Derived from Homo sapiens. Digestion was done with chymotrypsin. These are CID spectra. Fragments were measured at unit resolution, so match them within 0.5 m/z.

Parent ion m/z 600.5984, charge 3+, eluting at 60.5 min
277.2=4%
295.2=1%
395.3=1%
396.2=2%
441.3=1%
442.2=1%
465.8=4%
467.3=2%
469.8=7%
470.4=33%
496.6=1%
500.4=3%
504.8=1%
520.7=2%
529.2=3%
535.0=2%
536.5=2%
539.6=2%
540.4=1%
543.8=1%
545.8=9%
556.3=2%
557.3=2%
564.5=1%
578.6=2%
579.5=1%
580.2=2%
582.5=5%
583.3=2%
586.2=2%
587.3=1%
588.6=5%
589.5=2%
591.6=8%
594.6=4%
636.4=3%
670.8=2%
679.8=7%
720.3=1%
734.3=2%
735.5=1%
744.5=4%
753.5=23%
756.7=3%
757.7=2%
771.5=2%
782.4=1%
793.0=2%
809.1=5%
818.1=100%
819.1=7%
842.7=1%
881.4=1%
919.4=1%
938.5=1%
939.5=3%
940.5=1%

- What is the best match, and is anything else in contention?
  IHTADDEVKM(ox)DSFEF
Assignment confidence: 0.99
Not ruled out: none found

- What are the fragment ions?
  277.2: y2-H2O | 529.2: y4 | 545.8: b14^3+ | 636.4: b11^2+ | 670.8: b12-H2O^2+ | 679.8: b12^2+ | 753.5: b13^2+ | 818.1: b14^2+

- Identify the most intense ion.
  Ion b14^2+ is the peak at m/z 818.1: the first 14 residues (IHTADDEVKMDSFE), charge 2+.

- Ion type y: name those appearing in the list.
  y4.

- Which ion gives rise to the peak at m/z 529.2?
  The peak at m/z 529.2 comes from y4, that is, the last 4 residues (SFEF), charge 1+.